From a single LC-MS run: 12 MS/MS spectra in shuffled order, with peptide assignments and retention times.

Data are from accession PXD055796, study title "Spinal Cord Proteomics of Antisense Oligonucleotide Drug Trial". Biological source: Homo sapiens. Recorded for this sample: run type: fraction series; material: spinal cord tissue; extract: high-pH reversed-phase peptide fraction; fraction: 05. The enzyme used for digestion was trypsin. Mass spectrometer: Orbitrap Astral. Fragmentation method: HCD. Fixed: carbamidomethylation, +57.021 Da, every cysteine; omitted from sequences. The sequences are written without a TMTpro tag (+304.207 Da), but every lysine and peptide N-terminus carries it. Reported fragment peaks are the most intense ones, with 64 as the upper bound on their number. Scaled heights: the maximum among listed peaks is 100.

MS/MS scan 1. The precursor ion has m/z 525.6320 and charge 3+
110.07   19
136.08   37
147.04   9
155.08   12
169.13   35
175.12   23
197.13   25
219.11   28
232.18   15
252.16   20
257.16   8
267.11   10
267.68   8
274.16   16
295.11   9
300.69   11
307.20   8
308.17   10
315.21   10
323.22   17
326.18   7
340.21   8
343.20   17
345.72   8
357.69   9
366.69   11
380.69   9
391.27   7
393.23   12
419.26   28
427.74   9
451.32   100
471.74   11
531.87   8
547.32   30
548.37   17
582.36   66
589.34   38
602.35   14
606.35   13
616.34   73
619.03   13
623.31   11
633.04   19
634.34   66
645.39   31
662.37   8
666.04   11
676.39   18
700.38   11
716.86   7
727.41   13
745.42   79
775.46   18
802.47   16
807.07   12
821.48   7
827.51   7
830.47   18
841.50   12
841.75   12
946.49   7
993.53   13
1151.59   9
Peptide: NAGSPVYMK
ID confidence: 99%
Alternatives: none
Interpreted peaks:
136.08: imm. Y
169.13: PV-CO internal
197.13: PV internal
267.11: YM-CO internal
295.11: YM internal
419.26: b(1)
451.32: y(1)
547.32: b(3)
582.36: y(2)
606.35: a(4)
616.34: b(4)-H2O
634.34: b(4)
727.41: y(3)-H2O
745.42: y(3)
802.47: a(6)
830.47: b(6)
993.53: b(7)
tR = 4.1 min

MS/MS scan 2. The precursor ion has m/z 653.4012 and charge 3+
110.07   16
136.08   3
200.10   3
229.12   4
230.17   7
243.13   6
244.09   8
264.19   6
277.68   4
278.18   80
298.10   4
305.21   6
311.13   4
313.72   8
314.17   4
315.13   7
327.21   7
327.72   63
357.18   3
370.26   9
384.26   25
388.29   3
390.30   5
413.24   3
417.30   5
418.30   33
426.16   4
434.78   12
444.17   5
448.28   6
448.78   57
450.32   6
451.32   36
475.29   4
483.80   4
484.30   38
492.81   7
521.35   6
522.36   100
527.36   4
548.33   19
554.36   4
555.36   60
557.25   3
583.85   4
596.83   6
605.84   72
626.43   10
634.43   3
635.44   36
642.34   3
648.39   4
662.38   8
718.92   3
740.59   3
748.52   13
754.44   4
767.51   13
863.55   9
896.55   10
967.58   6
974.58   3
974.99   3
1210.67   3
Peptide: IHVLEAQDLIAK
ID confidence: 99%
Alternatives: none
Interpreted peaks:
110.07: imm. H
200.10: AQ internal
229.12: DL internal
243.13: LE internal
244.09: QD internal
278.18: b(2)++
305.21: whole tag
314.17: LEA internal
315.13: AQD internal
327.72: b(3)++
357.18: QDL internal
384.26: b(4)++
390.30: a(1)
418.30: b(1)
444.17: EAQD internal
448.78: b(5)++
451.32: y(1)
475.29: b(6)-H2O++
484.30: b(6)++
522.36: y(2)
527.36: a(2)
548.33: b(7)++
555.36: b(2)
596.83: b(8)-H2O++
605.84: b(8)++
626.43: a(3)
635.44: y(3)
662.38: b(9)++
718.92: b(10)++
748.52: y(4)
754.44: b(11)++
767.51: b(4)
863.55: y(5)
896.55: b(5)
967.58: b(6)
974.58: y(6)-NH3
1210.67: b(8)
tR = 9.3 min

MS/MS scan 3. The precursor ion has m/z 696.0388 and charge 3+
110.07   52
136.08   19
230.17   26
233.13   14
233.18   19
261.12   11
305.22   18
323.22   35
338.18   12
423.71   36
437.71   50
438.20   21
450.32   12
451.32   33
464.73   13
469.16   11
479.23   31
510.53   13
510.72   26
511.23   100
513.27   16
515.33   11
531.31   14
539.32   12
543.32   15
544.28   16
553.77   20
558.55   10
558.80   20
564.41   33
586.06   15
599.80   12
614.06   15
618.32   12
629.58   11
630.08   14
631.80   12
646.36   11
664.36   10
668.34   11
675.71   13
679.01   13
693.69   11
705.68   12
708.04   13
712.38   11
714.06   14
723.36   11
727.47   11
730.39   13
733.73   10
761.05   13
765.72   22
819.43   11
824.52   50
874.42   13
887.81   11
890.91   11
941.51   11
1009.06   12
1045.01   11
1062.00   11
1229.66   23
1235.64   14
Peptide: THCGNM(ox)LQPYLK
ID confidence: 99%
Alternatives: none
Interpreted peaks:
110.07: imm. H
136.08: imm. Y
305.22: whole tag
437.71: b(5)++
451.32: y(1)
469.16: HCGN internal
511.23: b(6)++
515.33: a(2)
543.32: b(2)
564.41: y(2)
631.80: b(8)++
727.47: y(3)
824.52: y(4)
874.42: b(5)
tR = 3.7 min

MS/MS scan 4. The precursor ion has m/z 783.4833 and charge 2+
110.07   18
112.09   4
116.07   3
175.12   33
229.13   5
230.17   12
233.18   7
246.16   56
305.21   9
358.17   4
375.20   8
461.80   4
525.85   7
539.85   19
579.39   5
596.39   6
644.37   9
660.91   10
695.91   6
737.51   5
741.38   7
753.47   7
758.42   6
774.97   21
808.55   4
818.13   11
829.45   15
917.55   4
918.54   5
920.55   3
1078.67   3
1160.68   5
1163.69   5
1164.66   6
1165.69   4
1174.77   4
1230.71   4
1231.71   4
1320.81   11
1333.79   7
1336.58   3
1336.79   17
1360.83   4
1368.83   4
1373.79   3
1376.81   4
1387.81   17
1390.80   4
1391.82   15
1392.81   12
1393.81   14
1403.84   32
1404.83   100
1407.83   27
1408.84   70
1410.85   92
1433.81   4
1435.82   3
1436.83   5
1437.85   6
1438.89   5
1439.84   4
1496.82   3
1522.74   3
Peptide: KANGVLEAR
ID confidence: 99%
Alternatives: none
Interpreted peaks:
112.09: imm. R-NH3
175.12: y(1)
229.13: y(2)-NH3
246.16: y(2)
305.21: whole tag
358.17: y(3)-NH3
375.20: y(3)
539.85: b(5)++
596.39: b(6)++
644.37: y(6)
660.91: b(7)++
737.51: b(1)
741.38: y(7)-NH3
758.42: y(7)
774.97: precursor-NH3++
808.55: b(2)
829.45: y(8)
1078.67: b(5)
1320.81: b(7)
tR = 2.0 min

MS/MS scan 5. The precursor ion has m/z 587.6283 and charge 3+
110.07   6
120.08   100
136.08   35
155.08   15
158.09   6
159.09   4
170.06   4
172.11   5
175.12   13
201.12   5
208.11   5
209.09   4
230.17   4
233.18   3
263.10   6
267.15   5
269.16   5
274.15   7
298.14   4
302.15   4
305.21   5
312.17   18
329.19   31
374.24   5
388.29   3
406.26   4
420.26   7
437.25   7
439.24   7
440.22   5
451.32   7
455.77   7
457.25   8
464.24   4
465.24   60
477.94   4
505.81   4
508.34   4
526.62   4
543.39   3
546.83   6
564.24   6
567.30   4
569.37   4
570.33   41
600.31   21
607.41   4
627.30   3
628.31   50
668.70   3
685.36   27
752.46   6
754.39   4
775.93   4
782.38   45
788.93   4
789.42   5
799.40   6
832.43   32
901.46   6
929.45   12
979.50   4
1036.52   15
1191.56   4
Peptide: CYPGFFDLQPGR
ID confidence: 99%
Alternatives: none
Interpreted peaks:
120.08: imm. F
136.08: imm. Y
155.08: PG internal
158.09: y(1)-NH3
175.12: y(1)
263.10: FD internal
302.15: PGF internal
305.21: whole tag
312.17: y(3)-NH3
329.19: y(3)
437.25: a(1)
439.24: y(4)-H2O
440.22: y(4)-NH3
457.25: y(4)
465.24: b(1)
564.24: PGFFD internal
570.33: y(5)
600.31: a(2)
628.31: b(2)
685.36: y(6)
754.39: a(4)
782.38: b(4)
832.43: y(7)
901.46: a(5)
929.45: b(5)
979.50: y(8)
1036.52: y(9)
1191.56: b(7)
tR = 10.4 min

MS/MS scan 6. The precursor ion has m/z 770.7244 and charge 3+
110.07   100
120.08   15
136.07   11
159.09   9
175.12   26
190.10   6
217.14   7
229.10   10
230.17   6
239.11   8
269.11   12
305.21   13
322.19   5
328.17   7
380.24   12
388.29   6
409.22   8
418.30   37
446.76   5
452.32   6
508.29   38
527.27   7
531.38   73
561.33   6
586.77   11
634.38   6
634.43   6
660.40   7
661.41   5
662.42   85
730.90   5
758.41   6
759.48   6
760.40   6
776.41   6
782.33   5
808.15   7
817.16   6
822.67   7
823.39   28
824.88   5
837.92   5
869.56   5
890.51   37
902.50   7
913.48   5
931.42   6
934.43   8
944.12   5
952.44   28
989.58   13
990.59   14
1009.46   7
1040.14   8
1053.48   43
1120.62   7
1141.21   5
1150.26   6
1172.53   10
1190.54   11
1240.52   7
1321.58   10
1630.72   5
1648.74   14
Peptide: IIMPMVMHTEAEDVSFR
ID confidence: 99%
Alternatives: none
Interpreted peaks:
110.07: imm. H
120.08: imm. F
175.12: y(1)
229.10: MP internal
239.11: HT internal
269.11: MH internal
305.21: whole tag
322.19: y(2)
328.17: PMV internal
409.22: y(3)
418.30: b(1)
508.29: y(4)
531.38: b(2)
586.77: y(10)-H2O++
634.43: a(3)
662.42: b(3)
759.48: b(4)
823.39: y(7)
824.88: y(14)++
890.51: b(5)
934.43: y(8)-H2O
952.44: y(8)
989.58: b(6)
990.59: b(6) isotope
1053.48: y(9)
1120.62: b(7)
1172.53: y(10)-H2O
1190.54: y(10)
1321.58: y(11)
1630.72: y(14)-H2O
1648.74: y(14)
tR = 11.8 min

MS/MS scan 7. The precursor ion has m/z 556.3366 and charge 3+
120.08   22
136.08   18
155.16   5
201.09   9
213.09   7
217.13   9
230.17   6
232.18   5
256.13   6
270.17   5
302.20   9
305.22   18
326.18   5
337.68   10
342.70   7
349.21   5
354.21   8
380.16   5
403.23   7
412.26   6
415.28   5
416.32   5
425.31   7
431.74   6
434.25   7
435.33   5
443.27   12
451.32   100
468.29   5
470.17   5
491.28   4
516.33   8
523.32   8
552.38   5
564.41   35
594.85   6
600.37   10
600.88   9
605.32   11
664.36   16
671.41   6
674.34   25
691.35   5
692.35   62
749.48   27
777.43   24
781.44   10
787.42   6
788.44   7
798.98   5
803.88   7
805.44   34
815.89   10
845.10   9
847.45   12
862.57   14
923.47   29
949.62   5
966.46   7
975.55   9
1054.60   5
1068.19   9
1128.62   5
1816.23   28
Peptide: GENSILGQLK
ID confidence: 99%
Alternatives: none
Interpreted peaks:
305.22: whole tag
412.26: ILGQ internal
451.32: y(1)
491.28: b(2)
564.41: y(2)
605.32: b(3)
664.36: a(4)
674.34: b(4)-H2O
692.35: b(4)
749.48: y(4)
787.42: b(5)-H2O
805.44: b(5)
862.57: y(5)
975.55: b(7)
tR = 8.1 min

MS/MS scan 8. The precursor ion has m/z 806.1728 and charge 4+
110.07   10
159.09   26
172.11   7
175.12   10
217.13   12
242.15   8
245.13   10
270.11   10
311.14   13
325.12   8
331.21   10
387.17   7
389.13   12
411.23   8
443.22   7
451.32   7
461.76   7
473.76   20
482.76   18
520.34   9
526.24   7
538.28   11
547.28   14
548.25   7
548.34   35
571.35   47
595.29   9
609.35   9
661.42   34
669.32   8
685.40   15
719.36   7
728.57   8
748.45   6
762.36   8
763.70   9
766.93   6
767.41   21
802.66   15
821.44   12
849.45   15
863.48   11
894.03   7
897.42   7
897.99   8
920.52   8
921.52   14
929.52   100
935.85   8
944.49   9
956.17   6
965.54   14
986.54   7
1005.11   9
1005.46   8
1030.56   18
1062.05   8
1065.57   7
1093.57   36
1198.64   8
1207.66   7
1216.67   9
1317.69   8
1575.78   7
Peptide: SGVISDTELQQALSNGTWTPFNPVTVR
ID confidence: 99%
Alternatives: none
Interpreted peaks:
159.09: imm. W
175.12: y(1)
217.13: PF-CO internal
242.15: LQ internal
245.13: PF internal
520.34: a(3)
548.34: b(3)
571.35: y(5)
661.42: b(4)
685.40: y(6)
748.45: b(5)
863.48: b(6)
929.52: y(8)
944.49: y(17)++
1030.56: y(9)
1065.57: a(8)
1093.57: b(8)
1198.64: y(10)-H2O
1317.69: y(11)
1575.78: y(14)
tR = 14.7 min

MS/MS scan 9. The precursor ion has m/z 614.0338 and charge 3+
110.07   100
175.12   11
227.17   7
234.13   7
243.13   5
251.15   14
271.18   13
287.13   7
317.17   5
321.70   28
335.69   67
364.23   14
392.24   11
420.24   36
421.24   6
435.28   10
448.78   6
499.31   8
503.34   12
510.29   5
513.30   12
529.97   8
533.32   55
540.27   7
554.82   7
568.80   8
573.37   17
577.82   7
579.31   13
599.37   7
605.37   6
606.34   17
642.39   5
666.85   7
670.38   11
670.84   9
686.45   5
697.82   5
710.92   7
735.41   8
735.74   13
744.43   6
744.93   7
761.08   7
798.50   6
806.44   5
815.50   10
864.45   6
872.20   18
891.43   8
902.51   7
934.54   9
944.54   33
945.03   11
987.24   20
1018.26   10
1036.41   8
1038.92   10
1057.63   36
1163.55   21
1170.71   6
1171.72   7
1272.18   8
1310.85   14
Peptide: DLHLLEEIALTLR
ID confidence: 99%
Alternatives: none
Interpreted peaks:
110.07: imm. H
175.12: y(1)
227.17: LL internal
243.13: LE internal
251.15: LH internal
271.18: y(2)-NH3
335.69: b(3)++
364.23: LHL internal
392.24: b(4)++
420.24: b(1)
448.78: b(5)++
513.30: b(6)++
533.32: b(2)
573.37: y(5)
577.82: b(7)++
642.39: a(3)
670.38: b(3)
686.45: y(6)
710.92: y(12)++
815.50: y(7)
944.54: y(8)
1057.63: y(9)
1170.71: y(10)
1171.72: y(10) isotope
tR = 15.1 min

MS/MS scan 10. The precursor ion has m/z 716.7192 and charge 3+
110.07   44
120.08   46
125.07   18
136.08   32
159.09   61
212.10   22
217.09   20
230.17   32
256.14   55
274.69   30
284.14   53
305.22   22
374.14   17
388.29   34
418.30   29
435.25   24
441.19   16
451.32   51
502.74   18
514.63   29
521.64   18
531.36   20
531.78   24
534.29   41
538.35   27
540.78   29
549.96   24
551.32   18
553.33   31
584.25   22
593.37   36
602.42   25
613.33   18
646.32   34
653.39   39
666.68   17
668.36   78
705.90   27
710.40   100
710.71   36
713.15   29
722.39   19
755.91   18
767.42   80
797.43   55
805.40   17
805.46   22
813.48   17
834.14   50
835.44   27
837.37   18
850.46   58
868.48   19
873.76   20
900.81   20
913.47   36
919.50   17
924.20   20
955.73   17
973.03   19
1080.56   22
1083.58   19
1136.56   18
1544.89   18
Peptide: FTDVTLSPWSGDSK
ID confidence: 99%
Alternatives: none
Interpreted peaks:
120.08: imm. F
159.09: imm. W
451.32: y(1)
531.78: y(7)-H2O++
538.35: y(2)
540.78: y(7)++
553.33: b(2)
653.39: y(3)
668.36: b(3)
710.40: y(4)
710.71: precursor-H2O+++
767.42: b(4)
797.43: y(5)
850.46: b(5)-H2O
868.48: b(5)
1080.56: y(7)
tR = 11.5 min

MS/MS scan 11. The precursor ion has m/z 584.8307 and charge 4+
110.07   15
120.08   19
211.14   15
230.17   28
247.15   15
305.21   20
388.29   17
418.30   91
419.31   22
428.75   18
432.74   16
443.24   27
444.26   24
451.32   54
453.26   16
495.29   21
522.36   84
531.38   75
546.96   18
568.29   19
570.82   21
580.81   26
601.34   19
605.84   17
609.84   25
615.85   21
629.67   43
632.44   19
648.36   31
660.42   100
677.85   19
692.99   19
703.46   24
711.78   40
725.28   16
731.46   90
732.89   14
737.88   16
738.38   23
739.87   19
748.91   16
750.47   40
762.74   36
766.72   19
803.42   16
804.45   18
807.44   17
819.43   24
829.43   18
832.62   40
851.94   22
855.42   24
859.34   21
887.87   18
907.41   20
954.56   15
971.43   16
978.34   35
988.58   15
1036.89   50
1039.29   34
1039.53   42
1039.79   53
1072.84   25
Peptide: LLEALDEM(ox)LTHDIAK
ID confidence: 99%
Alternatives: none
Interpreted peaks:
110.07: imm. H
305.21: whole tag
418.30: b(1)
444.26: y(5)++
451.32: y(1)
522.36: y(2)
531.38: b(2)
615.85: y(8)-H2O++
632.44: a(3)
660.42: b(3)
703.46: a(4)
731.46: b(4)
737.88: y(10)-H2O++
738.38: y(10)-NH3++
750.47: y(4)
803.42: y(11)++
988.58: y(6)
tR = 14.6 min

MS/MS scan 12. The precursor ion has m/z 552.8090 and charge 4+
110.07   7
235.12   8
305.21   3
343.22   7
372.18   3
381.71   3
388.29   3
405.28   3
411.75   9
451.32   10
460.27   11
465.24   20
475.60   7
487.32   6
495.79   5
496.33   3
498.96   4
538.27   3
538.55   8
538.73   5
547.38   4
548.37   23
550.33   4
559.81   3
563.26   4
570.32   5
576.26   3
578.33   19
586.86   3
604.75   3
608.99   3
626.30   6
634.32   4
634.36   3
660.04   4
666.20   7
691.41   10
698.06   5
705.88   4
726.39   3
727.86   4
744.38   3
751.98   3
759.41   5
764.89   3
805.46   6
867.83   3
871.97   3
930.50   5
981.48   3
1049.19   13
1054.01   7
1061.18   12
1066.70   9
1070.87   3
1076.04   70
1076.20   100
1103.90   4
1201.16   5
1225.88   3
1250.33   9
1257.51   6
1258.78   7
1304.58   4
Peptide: CLLNNADLAPHHPK
ID confidence: 99%
Alternatives: none
Interpreted peaks:
110.07: imm. H
305.21: whole tag
343.22: y(3)++
372.18: PHH internal
411.75: y(4)++
451.32: y(1)
460.27: y(5)++
465.24: b(1)
495.79: y(6)++
548.37: y(2)
550.33: a(2)
578.33: b(2)
691.41: b(3)
759.41: y(11)++
805.46: b(4)
tR = 4.0 min